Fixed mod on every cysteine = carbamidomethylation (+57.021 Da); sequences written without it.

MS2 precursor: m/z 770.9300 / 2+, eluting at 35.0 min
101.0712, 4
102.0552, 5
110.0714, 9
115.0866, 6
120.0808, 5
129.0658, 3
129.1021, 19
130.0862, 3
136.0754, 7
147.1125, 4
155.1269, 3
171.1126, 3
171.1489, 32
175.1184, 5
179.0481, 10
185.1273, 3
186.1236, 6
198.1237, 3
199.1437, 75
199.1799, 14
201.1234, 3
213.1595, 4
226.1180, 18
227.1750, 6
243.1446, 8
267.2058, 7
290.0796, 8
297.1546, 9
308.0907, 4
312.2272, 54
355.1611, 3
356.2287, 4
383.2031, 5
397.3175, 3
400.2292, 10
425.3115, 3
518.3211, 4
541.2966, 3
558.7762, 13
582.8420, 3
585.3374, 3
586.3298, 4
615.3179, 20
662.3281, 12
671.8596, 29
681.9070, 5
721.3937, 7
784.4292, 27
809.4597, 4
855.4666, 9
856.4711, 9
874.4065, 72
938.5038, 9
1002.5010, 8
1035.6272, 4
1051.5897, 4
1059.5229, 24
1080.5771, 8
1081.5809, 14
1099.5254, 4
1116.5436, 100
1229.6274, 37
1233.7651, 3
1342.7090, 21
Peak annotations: [(179.05, "y1 +C"), (308.09, "y2 +E"), (662.33, "y5 +RVV"), (874.41, "y7 +PD"), (1002.50, "y8 +K"), (1059.52, "y9 +G"), (1116.54, "y10 +G"), (558.78, "y10²⁺"), (1229.63, "y11 +I"), (615.32, "y11²⁺"), (1342.71, "y12 +L"), (671.86, "y12²⁺"), (721.39, "y13²⁺ +V"), (199.14, "b2 +VV"), (312.23, "b3 +L"), (425.31, "b4 +I"), (1035.63, "b10"), (518.32, "b10²⁺"), (1233.77, "b12 +VV"), (681.91, "b13²⁺ +E"), (290.08, "y2-H2O"), (1099.53, "y10-NH3"), (171.15, "a2"), (397.32, "a4"), (171.11, "int IG"), (186.12, "int GK"), (199.18, "int LI-CO"), (213.16, "int VL"), (227.18, "int LI"), (243.14, "int GGK"), (356.23, "int IGGK"), (102.06, "Imm-E")]
Likeliest peptide: VVLIGGKPDRVVEC
Match probability: 99%
Mods: only the fixed ones
Chemical formula: C67H117N19O20S
Calculated monoisotopic mass: 1539.8443 Da
Explained intensity: 73%
Bonds covered: 11 of 13
Source protein: Heterogeneous nuclear ribonucleoprotein K (HNRNPK, P61978)
Taxon: Homo sapiens
Residues whose order the peaks leave open: P8-D9

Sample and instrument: The sample was obtained from Homo sapiens. Experimental condition: strain: HEK293; material: cells; extract: total proteome; method: SILAC labelling; fraction: 08. Fragmented by HCD.